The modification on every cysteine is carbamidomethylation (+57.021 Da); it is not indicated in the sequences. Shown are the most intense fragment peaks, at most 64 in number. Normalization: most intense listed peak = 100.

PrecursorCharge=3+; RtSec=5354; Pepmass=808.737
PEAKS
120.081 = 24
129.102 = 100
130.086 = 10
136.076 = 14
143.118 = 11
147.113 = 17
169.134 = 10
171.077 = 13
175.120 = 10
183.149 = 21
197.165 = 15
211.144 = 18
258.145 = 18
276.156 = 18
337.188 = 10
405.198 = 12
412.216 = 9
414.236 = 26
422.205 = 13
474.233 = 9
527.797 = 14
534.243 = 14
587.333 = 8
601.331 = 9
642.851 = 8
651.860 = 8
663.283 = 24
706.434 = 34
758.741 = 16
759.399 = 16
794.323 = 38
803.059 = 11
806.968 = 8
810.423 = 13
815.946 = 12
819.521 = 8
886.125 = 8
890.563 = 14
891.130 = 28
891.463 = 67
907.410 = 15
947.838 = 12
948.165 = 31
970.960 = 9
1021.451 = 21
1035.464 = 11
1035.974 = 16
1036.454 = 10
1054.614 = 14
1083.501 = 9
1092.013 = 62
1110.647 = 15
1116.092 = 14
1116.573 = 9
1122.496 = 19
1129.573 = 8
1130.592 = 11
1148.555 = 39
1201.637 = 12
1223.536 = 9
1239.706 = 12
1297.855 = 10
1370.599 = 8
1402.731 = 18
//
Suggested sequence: KLLEDRVAEFTTNLMEEEEK
Match probability: 0.99
Modified residues: none | Chemical formula: C104H170N26O38S | Bonds covered: 15 of 19 | Organism: Mus musculus
Explained peaks: 120.081 imm(F), 129.102 y1-H2O, 130.086 y1-NH3, 147.113 y1, 169.134 b3-H2O++, 258.145 y2-H2O, 276.156 y2, 405.198 y3, 527.797 b9++, 534.243 y4, 601.331 b10++, 642.851 b11-H2O++, 651.860 b11++, 663.283 y5, 759.399 b13++, 794.323 y6, 803.059 precursor-NH3+++, 815.946 b14++, 907.410 y7, 970.960 y16++, 1021.451 y8, 1035.464 y17++, 1035.974 y17++ isotope, 1083.501 y18-NH3++, 1092.013 y18++, 1122.496 y9, 1148.555 y19++, 1223.536 y10, 1370.599 y11

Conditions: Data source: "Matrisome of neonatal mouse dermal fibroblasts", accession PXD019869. The analysed material came from Mus musculus. Experimental condition: material: extracellular matrix deposited by neonatal dermal fibroblasts; genotype: wild type; extract: decellularized matrix, urea solubilized, deglycosylated, Lys-C/trypsin digest. Enzymatic digestion was performed using trypsin. Instrument | LTQ Orbitrap Velos.